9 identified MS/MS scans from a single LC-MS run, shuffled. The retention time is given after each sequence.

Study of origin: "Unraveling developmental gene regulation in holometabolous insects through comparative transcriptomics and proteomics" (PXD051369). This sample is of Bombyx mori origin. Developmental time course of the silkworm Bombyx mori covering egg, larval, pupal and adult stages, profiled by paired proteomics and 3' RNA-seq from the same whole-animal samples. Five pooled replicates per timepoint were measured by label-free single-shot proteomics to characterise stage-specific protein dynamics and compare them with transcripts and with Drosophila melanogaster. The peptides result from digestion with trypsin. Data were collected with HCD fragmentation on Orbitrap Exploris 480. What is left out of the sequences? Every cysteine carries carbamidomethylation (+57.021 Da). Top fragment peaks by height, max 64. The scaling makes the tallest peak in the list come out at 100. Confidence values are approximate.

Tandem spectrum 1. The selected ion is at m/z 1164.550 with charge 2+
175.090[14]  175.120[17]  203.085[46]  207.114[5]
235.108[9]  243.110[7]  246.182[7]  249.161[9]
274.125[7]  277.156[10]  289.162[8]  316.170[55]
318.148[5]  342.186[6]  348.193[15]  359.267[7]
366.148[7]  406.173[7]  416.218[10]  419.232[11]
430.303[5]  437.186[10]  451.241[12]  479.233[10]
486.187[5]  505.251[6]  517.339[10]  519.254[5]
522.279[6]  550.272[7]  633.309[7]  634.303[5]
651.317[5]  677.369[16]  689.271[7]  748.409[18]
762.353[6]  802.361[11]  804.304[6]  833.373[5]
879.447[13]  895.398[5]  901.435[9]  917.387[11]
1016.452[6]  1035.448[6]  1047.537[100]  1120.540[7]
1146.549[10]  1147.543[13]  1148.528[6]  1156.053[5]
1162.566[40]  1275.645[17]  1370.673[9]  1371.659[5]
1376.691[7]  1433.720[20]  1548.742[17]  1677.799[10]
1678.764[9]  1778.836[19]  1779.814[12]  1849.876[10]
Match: MALYATEDGTIDPAMACSALVK (prob. 99%)
Ions assigned: 1047.537 y10+ | 316.170 b3+ | 203.085 b2+ | 1162.566 y11+ | 1433.720 y14+ | 1778.836 y17+ | 748.409 y7+ | 1548.742 y15+ | 1275.645 y12+ | 677.369 y6+ | 348.193 int ALY | 175.090 a2+ | 879.447 y8+ | 451.241 a4+ | 419.232 int ALYA | 1849.876 y18+ | 517.339 y5+ | 277.156 int LY | 1677.799 y16+ | 479.233 b4+ | 249.161 int LY-CO | 235.108 int YA | 550.272 b5+ | 274.125 int AMA | 1376.691 y13+ | 246.182 y2+ | 633.309 b6-H2O+ | 359.267 y3+ | 1148.528 b11-H2O+ | 1035.448 b10-H2O+ | 762.353 b7-H2O+ | 522.279 a5+ | 651.317 b6+ | 430.303 y4+ | 895.398 b8+ | 207.114 int YA-CO
RT (min): 100.6

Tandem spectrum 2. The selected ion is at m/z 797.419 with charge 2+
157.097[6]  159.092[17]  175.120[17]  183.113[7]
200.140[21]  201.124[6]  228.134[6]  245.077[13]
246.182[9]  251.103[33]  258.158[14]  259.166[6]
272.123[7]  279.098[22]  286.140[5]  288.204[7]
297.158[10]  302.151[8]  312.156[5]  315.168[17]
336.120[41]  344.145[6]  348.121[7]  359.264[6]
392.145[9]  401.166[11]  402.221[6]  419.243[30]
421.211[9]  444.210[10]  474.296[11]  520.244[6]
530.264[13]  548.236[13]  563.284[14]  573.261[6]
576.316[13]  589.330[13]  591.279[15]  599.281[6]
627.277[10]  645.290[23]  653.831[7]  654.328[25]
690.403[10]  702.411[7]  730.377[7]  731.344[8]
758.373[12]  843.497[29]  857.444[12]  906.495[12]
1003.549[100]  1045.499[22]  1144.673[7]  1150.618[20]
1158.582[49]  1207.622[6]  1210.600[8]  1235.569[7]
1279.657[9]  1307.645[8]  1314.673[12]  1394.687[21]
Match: AKDEFPGFIDDLVK (prob. 90%)
Ions assigned: 1003.549 y9+ | 645.290 int PGFIDD | 200.140 b2+ | 1394.687 y12+ | 1150.618 y10+ | 315.168 b3+ | 591.279 b5+ | 563.284 a5+ | 530.264 int PGFID | 906.495 y8+ | 474.296 y4+ | 297.158 b3-H2O+ | 444.210 b4+ | 246.182 y2+ | 392.145 int DEF | 1279.657 y11+ | 302.151 int FPG | 702.411 y6+ | 1235.569 b11+ | 183.113 b2-NH3+ | 344.145 int IDD | 520.244 int KDEF | 359.264 y3+
RT (min): 100.6

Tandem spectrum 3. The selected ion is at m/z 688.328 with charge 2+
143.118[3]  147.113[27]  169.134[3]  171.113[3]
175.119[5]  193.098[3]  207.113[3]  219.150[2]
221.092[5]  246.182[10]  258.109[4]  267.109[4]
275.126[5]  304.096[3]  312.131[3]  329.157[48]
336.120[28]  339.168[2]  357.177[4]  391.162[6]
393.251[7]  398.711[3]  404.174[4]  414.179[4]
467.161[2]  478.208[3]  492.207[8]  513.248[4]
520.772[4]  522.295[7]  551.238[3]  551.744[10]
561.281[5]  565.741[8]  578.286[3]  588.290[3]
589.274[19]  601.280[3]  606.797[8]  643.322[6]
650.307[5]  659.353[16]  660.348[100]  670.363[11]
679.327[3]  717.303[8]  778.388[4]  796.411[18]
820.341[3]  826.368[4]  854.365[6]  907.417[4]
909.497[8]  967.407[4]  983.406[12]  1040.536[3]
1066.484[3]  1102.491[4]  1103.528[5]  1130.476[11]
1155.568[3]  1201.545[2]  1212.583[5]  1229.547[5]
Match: YGDMLHHEFVK (prob. 99%)
Ions assigned: 336.120 b3+ | 147.113 y1+ | 796.411 y6+ | 659.353 y5+ | 983.406 b8+ | 1130.476 b9+ | 246.182 y2+ | 492.207 b8++ | 717.303 b6+ | 565.741 b9++ | 606.797 y10++ | 909.497 y7+ | 393.251 y3+ | 522.295 y4+ | 854.365 b7+ | 1229.547 b10+ | 1212.583 y10+ | 275.126 int HH | 221.092 b2+ | 520.772 y8++ | 513.248 int HEFV | 826.368 a7+ | 414.179 int HEF | 267.109 int HE | 193.098 a2+ | 551.238 int HHEF | 398.711 y6++ | 578.286 y9++ | 1155.568 y9+ | 304.096 int GDM | 1040.536 y8+ | 679.327 precursor-H2O++ | 1201.545 a10+ | 467.161 b4+
RT (min): 51.6

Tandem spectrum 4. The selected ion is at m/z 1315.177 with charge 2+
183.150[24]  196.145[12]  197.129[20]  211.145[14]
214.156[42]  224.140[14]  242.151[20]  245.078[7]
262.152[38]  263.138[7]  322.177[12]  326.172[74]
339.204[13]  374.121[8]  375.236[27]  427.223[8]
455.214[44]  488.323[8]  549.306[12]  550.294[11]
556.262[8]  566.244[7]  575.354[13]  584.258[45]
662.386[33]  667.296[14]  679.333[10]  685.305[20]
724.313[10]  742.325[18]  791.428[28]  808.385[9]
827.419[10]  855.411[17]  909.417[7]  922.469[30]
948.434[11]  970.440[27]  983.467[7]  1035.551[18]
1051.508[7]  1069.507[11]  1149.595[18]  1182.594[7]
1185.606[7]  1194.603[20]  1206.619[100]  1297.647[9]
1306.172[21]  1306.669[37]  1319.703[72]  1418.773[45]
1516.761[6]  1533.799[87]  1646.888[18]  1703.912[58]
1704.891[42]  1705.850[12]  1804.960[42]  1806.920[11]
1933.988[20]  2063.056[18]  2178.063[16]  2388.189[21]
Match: QLPLDEETGIDVLGNLMESSIISR (prob. 99%)
Ions assigned: 1206.619 y11+ | 1533.799 y14+ | 326.172 int PLD | 1319.703 y12+ | 1703.912 y16+ | 1418.773 y13+ | 584.258 int PLDEE | 455.214 int PLDE | 1804.960 y17+ | 214.156 a2+ | 262.152 y2+ | 1306.669 precursor-NH3++ | 662.386 y6+ | 922.469 y8+ | 791.428 y7+ | 375.236 y3+ | 183.150 int LP-CO | 2388.189 y22+ | 1306.172 precursor-H2O++ | 1194.603 y22++ | 1933.988 y18+ | 242.151 b2+ | 685.305 int PLDEET | 1035.551 y9+ | 2063.056 y19+ | 1149.595 y10+ | 1646.888 y15+ | 2178.063 y20+ | 224.140 b2-H2O+ | 211.145 int LP | 575.354 y5+ | 339.204 b3+ | 322.177 b3-NH3+ | 549.306 b5-H2O+ | 550.294 b5-NH3+ | 679.333 b6-NH3+ | 488.323 y4+ | 374.121 int DEE | 983.467 b9+ | 245.078 int DE | 1185.606 y22-H2O++ | 909.417 b8-NH3+ | 1516.761 y14-NH3+
RT (min): 114.5

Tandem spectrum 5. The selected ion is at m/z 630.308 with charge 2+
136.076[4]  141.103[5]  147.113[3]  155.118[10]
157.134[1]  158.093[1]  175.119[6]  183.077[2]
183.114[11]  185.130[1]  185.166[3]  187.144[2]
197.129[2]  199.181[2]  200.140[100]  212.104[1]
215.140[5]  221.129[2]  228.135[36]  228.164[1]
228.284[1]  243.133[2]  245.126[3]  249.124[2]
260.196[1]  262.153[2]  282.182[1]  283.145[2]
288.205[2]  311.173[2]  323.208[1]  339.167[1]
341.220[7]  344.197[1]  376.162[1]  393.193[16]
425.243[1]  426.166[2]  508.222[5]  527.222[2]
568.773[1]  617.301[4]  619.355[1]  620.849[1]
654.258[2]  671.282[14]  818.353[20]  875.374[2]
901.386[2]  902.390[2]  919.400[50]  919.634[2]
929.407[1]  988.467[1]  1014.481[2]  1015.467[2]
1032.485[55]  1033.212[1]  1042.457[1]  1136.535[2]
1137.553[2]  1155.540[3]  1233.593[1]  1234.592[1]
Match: NIITFYDMSR (prob. 99%)
Ions assigned: 200.140 a2+ | 1032.485 y8+ | 919.400 y7+ | 228.135 b2+ | 818.353 y6+ | 393.193 y3+ | 671.282 y5+ | 341.220 b3+ | 175.119 y1+ | 508.222 y4+ | 215.140 int IT | 136.076 Y immonium | 245.126 y2-NH3+ | 1014.481 y8-H2O+ | 262.153 y2+ | 426.166 int FYD | 249.124 int TF | 902.390 y7-H2O+ isotope | 187.144 int IT-CO | 221.129 int TF-CO | 901.386 y7-H2O+ | 1015.467 y8-NH3+ | 654.258 y5-NH3+ | 197.129 int IT-H2O | 376.162 y3-NH3+ | 425.243 b4-NH3+ | 158.093 y1-NH3+ | 323.208 b3-H2O+
RT (min): 90.8

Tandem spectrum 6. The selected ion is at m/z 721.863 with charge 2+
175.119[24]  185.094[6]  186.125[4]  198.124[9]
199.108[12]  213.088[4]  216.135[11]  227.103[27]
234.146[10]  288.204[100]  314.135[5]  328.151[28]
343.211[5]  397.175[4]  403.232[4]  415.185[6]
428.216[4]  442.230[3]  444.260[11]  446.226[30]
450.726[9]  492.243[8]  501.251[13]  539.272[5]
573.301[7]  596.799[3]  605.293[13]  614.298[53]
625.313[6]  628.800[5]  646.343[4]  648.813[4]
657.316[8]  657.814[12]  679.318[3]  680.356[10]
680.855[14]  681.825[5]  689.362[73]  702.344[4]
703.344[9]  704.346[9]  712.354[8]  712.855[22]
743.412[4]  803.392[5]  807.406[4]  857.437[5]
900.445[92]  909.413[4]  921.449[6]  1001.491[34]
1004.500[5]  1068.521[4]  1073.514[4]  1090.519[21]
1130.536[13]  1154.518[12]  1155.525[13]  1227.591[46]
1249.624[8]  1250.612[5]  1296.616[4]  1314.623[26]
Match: KSPETPTEETPAR (prob. 99%)
Ions assigned: 900.445 y8+ | 614.298 y11++ | 1227.591 y11+ | 1001.491 y9+ | 328.151 int PET | 227.103 int PE | 1314.623 y12+ | 175.119 y1+ | 712.855 precursor-H2O++ | 605.293 y11-H2O++ | 1130.536 y10+ | 501.251 y9++ | 657.814 y12++ | 199.108 b2-NH3+ | 444.260 y4+ | 216.135 b2+ | 450.726 y8++ | 198.124 b2-H2O+ | 492.243 y9-H2O++ | 573.301 y5+ | 185.094 int SP | 415.185 int SPET | 314.135 int SPE | 343.211 y3+ | 803.392 y7+ | 1296.616 y12-H2O+ | 648.813 y12-H2O++ | 702.344 y6+ | 442.230 b4+
RT (min): 28.2

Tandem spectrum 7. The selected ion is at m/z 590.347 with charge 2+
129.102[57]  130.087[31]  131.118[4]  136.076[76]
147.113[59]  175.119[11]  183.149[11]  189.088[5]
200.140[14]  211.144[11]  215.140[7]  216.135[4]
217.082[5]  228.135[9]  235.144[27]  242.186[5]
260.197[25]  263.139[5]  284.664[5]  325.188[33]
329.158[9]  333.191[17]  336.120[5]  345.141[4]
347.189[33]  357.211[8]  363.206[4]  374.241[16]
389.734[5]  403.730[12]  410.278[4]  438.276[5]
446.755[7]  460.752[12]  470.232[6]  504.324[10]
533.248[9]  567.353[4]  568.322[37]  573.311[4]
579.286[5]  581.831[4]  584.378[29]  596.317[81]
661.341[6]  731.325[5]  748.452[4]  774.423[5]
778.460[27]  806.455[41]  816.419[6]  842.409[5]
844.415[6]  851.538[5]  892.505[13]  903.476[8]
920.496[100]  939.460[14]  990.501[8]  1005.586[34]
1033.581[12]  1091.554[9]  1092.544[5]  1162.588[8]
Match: GDRGPIPLNIK (prob. 99%)
Ions assigned: 920.496 b9+ | 596.317 b6+ | 147.113 y1+ | 129.102 y1-H2O+ | 806.455 b8+ | 568.322 a6+ | 1005.586 a10+ | 325.188 int PLN | 347.189 b7++ | 130.087 y1-NH3+ | 584.378 y5+ | 778.460 a8+ | 260.197 y2+ | 374.241 y3+ | 200.140 int LN-CO | 892.505 a9+ | 403.730 b8++ | 1033.581 b10+ | 460.752 b9++ | 211.144 int PI | 183.149 int PI-CO | 504.324 y9++ | 329.158 b3+ | 228.135 int LN | 357.211 y3-NH3+ | 903.476 b9-NH3+ | 579.286 b6-NH3+ | 242.186 y2-H2O+ | 851.538 y8+ | 581.831 precursor-NH3++ | 567.353 y5-NH3+
RT (min): 61.8

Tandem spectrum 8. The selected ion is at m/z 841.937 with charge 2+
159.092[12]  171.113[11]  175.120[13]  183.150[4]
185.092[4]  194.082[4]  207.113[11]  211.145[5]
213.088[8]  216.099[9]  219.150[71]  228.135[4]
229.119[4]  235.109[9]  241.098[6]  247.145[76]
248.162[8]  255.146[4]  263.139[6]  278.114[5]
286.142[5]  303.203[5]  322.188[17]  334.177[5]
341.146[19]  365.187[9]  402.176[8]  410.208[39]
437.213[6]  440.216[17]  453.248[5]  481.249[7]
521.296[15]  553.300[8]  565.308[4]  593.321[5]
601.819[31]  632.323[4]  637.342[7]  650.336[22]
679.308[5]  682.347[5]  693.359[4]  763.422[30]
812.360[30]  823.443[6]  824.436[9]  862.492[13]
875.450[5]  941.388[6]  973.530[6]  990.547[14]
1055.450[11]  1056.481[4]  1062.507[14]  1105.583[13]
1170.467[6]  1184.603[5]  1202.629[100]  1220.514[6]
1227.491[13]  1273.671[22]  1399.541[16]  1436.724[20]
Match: FVYAPDQVIESSVTK (prob. 99%)
Ions assigned: 1202.629 y11+ | 247.145 b2+ | 219.150 a2+ | 410.208 b3+ | 601.819 y11++ | 763.422 y7+ | 1273.671 y12+ | 650.336 y6+ | 1436.724 y13+ | 341.146 int PDQ | 440.216 int PDQV | 521.296 y5+ | 990.547 y9+ | 862.492 y8+ | 1105.583 y10+ | 207.113 int YA-CO | 235.109 int YA | 248.162 y2+ | 553.300 y10++ | 213.088 int PD | 637.342 y12++ | 481.249 b4+ | 973.530 y9-NH3+ | 263.139 int VY | 1184.603 y11-H2O+ | 682.347 int PDQVIE | 453.248 a4+ | 334.177 int VYA | 632.323 y6-H2O+ | 228.135 int QV | 185.092 int PD-CO
RT (min): 88.7

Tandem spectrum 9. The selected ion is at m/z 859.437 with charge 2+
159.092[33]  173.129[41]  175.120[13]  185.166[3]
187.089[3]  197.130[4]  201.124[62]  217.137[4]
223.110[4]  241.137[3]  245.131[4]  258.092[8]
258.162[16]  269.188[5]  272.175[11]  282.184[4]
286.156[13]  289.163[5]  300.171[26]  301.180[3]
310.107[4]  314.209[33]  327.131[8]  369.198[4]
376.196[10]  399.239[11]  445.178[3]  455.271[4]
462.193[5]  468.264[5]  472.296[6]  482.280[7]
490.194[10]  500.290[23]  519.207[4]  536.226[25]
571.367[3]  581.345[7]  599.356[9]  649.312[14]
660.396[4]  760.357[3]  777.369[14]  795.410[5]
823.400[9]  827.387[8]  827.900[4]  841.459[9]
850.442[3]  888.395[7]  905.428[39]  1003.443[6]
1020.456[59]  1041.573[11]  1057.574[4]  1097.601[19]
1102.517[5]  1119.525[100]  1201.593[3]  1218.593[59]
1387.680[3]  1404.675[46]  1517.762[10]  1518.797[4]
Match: TVIWVVDQQICSNR (prob. 99%)
Ions assigned: 1119.525 y9+ | 201.124 b2+ | 1020.456 y8+ | 1218.593 y10+ | 1404.675 y11+ | 173.129 a2+ | 905.428 y7+ | 314.209 b3+ | 159.092 W immonium | 300.171 int IW | 536.226 y4+ | 500.290 b4+ | 258.162 int WV-CO | 649.312 y5+ | 777.369 y6+ | 175.120 y1+ | 286.156 int WV | 399.239 int VIW | 272.175 int IW-CO | 376.196 y3+ | 1517.762 y12+ | 599.356 b5+ | 888.395 y7-NH3+ | 482.280 b4-H2O+ | 581.345 b5-H2O+ | 472.296 a4+ | 289.163 y2+ | 850.442 precursor-H2O++
RT (min): 91.6